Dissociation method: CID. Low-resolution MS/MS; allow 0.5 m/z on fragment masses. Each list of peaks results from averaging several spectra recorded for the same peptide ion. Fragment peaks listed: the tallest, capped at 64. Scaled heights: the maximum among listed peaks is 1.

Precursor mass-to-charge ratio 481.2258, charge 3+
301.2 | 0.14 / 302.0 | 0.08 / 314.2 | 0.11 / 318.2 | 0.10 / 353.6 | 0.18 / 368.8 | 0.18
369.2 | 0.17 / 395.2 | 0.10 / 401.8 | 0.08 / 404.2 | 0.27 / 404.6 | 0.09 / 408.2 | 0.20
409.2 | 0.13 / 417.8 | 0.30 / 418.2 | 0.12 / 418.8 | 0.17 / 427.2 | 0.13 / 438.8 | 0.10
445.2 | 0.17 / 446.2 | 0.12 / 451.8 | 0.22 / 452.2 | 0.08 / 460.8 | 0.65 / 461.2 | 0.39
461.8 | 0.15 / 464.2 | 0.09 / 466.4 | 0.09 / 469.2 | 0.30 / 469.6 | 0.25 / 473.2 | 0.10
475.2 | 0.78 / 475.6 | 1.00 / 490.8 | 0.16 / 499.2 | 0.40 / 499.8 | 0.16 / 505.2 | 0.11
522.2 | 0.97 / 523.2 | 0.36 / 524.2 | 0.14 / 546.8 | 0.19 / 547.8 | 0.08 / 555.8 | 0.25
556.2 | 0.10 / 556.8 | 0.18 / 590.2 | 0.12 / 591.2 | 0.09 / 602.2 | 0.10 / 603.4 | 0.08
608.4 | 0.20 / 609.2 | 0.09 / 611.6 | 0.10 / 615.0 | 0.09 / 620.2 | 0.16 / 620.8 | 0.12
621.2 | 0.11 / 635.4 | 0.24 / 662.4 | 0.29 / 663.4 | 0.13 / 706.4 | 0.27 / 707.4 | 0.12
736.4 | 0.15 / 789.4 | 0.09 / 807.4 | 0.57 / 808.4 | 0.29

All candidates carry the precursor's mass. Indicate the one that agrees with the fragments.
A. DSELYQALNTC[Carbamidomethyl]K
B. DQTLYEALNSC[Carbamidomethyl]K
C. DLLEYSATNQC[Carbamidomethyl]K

A
b and y ions matched: 15 for A, 2 for B and 3 for C.

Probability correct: 0.99
Annotation:
- 368.8: b6²⁺
- 404.2: b7²⁺
- 408.2: y3
- 417.8: y7²⁺
- 427.2: b4-H2O
- 445.2: b4
- 460.8: b8²⁺
- 475.6: p-H2O³⁺
- 499.2: y8²⁺
- 505.2: y4-NH3
- 522.2: y4
- 523.2: y4 isotope
- 555.8: y9²⁺
- 635.4: y5
- 706.4: y6
- 707.4: y6 isotope
- 736.4: b6
- 807.4: b7
- 808.4: b7 isotope